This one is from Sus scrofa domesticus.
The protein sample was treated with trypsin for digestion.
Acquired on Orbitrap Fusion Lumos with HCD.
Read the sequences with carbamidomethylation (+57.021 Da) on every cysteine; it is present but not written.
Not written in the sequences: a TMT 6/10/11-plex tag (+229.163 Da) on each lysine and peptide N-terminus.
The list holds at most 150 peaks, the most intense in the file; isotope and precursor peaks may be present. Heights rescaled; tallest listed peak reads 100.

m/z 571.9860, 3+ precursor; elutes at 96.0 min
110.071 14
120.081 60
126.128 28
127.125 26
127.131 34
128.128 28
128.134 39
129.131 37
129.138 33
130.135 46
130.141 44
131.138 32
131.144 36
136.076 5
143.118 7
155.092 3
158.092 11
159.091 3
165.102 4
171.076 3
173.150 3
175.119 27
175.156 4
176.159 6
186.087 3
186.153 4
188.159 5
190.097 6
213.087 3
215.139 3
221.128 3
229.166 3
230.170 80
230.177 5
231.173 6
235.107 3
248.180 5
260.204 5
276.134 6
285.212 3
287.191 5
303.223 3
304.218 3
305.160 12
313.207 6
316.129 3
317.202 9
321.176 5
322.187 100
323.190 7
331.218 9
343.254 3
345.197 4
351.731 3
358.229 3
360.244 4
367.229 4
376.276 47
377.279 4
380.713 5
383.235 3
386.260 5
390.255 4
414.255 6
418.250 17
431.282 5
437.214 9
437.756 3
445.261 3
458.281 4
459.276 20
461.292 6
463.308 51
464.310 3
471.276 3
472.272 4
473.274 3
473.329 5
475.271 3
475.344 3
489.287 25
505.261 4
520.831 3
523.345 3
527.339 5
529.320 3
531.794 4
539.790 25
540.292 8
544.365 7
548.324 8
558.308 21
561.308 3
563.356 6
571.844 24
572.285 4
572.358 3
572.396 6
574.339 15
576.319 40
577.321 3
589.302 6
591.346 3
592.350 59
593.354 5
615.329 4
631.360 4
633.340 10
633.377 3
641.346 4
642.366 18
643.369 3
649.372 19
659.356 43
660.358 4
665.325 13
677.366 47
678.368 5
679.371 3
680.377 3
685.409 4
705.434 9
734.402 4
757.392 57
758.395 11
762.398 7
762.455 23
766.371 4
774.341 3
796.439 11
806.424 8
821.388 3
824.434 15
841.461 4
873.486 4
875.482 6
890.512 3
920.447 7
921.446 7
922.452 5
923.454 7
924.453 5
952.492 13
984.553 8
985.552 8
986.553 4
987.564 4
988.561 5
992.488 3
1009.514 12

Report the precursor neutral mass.
1712.936 Da, which is the difference m/z − 1.00728 multiplied by 3.

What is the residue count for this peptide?
12 amino acid residues.

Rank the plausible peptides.
* STASTFQGIESK 0.99

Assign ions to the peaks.
y1 = 376.276 | y2 = 463.308 | y3 = 592.350 | y4 = 705.434 | y5 = 762.455 | y6 = 890.512 | b1 = 317.202 | b2 = 418.250 | b3 = 489.287 | b4 = 576.319 | b5 = 677.366 | b6 = 824.434 | b7 = 952.492 | b8 = 1009.514 | y3-H2O = 574.339 | y6-NH3 = 873.486 | y8-NH3++ = 561.308 | b3-H2O = 471.276 | b4-H2O = 558.308 | b5-H2O = 659.356 | b6-H2O = 806.424 | b8-NH3 = 992.488 | a2 = 390.255 | a3 = 461.292 | a4 = 548.324 | a5 = 649.372 | a6 = 796.439 | int QG-CO = 158.092 | int QG = 186.087 | int FQ = 276.134 | immonium F = 120.081 | intact tag = 230.170 | reporter ion = 126.128 | reporter ion = 127.125 | reporter ion = 127.131 | reporter ion = 128.128 | reporter ion = 128.134 | reporter ion = 129.131 | reporter ion = 129.138 | reporter ion = 130.135 | reporter ion = 130.141 | reporter ion = 131.138 | reporter ion = 131.144 | intact tag iso1 = 231.173 | y1 iso1 = 377.279 | y2 iso1 = 464.310 | b4 iso1 = 577.321 | y3 iso1 = 593.354 | b5-H2O iso1 = 660.358 | b5 iso1 = 678.368 | b5 iso2 = 679.371

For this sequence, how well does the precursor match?
theoretical_mz=571.9856; error=+0.6 ppm.

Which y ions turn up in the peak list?
y1, y2, y3, y4, y5 and y6.

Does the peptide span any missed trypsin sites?
The peptide contains none.